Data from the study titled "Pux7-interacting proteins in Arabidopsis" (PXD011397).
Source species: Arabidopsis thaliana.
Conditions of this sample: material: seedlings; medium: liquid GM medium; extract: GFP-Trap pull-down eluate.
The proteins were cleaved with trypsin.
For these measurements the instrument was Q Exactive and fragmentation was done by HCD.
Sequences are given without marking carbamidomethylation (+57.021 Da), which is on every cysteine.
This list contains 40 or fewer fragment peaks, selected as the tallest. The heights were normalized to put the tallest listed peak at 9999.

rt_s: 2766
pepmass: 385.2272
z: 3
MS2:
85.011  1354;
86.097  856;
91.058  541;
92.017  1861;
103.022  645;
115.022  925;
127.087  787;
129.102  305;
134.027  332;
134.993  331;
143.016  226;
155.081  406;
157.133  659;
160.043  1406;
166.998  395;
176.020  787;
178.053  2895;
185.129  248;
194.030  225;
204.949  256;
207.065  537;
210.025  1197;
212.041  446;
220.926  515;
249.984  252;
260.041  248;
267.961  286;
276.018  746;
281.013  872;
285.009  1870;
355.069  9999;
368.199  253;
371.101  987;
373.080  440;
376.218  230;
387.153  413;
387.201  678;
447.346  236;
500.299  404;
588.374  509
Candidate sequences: not identified
Neutral mass: 1152.660 Da